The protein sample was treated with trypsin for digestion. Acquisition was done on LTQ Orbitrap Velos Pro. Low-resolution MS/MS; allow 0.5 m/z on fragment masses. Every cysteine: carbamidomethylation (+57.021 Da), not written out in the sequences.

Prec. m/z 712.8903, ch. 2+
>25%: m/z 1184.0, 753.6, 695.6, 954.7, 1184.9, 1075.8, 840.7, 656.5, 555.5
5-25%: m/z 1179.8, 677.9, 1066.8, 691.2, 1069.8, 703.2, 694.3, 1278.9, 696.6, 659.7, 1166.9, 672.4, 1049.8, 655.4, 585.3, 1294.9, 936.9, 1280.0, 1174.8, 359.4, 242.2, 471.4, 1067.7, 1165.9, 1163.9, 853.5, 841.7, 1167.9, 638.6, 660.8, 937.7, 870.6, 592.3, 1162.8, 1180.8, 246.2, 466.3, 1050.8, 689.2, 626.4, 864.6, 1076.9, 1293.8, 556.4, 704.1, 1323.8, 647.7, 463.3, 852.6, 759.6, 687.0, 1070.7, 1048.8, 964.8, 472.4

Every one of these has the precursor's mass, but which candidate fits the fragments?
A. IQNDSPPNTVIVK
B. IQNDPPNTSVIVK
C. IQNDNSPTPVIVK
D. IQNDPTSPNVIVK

It's C: IQNDNSPTPVIVK. The b and y ion matches total 13 for A, 12 for B, 18 for C and 13 for D.

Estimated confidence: very strong, 99%
Interpreted peaks: 1184.0 -> y11, 753.6 -> y7, 954.7 -> y9, 1184.9 -> y11+i, 840.7 -> y8, 656.5 -> y6, 555.5 -> y5, 1179.8 -> b11, 1066.8 -> b10, 1069.8 -> y10, 1278.9 -> b12, 672.4 -> b6, 655.4 -> b6-NH3, 585.3 -> b5, 1294.9 -> y12-NH3, 1280.0 -> b12+i, 359.4 -> y3, 242.2 -> b2, 471.4 -> b4, 1067.7 -> b10+i, 853.5 -> b8-NH3, 841.7 -> y8+i, 638.6 -> y6-H2O, 870.6 -> b8, 1162.8 -> b11-NH3, 1180.8 -> b11+i, 246.2 -> y2, 1293.8 -> y12-H2O, 556.4 -> y5+i, 647.7 -> y12-H2O²⁺, 852.6 -> b8-H2O, 1070.7 -> y10+i, 1048.8 -> b10-H2O